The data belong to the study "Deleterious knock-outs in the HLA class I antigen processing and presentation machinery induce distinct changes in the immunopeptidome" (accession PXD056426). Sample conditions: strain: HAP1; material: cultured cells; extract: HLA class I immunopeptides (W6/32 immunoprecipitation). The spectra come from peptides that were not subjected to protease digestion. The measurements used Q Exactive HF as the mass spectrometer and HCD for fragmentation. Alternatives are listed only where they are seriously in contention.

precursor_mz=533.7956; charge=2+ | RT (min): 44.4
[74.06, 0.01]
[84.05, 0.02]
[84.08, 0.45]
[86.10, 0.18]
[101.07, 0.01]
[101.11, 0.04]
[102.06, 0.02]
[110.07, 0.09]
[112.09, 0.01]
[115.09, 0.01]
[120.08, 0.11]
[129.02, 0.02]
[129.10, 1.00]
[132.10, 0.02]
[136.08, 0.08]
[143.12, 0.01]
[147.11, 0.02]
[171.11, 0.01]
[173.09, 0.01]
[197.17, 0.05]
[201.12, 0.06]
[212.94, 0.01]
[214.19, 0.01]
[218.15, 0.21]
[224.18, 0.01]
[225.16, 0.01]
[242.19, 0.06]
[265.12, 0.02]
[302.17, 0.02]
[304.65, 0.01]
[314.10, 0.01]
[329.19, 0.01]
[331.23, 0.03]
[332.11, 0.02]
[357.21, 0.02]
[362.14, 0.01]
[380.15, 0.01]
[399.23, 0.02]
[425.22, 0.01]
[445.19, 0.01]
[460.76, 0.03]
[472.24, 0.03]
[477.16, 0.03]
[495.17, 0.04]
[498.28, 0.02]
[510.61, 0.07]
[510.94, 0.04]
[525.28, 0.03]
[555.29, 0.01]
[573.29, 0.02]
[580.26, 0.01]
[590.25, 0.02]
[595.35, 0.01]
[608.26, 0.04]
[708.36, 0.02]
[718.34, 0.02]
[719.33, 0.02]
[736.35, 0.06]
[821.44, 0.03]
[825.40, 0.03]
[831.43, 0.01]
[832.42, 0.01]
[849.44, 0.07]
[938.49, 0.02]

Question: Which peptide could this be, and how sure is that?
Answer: KLDDTYIKA (prob. 99%)

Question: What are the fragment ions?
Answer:
m/z 218.15: y2+
m/z 331.23: y3+
m/z 595.35: y5+
m/z 825.40: y7+
m/z 938.49: y8+
m/z 242.19: b2+
m/z 357.21: b3+
m/z 472.24: b4+
m/z 573.29: b5+
m/z 736.35: b6+
m/z 849.44: b7+
m/z 425.22: b7++
m/z 201.12: y2-NH3+
m/z 224.18: b2-H2O+
m/z 225.16: b2-NH3+
m/z 718.34: b6-H2O+
m/z 719.33: b6-NH3+
m/z 831.43: b7-H2O+
m/z 832.42: b7-NH3+
m/z 101.11: a1+
m/z 214.19: a2+
m/z 708.36: a6+
m/z 821.44: a7+
m/z 525.28: precursor-NH3++
m/z 314.10: int DDT-H2O
m/z 332.11: int DDT
m/z 362.14: int DTY-H2O
m/z 380.15: int DTY
m/z 445.19: int LDDT
m/z 495.17: int DDTY
m/z 74.06: imm. T
m/z 84.08: imm. K-NH3
m/z 86.10: imm. L/I
m/z 136.08: imm. Y

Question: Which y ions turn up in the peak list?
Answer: y2, y3, y5, y7 and y8.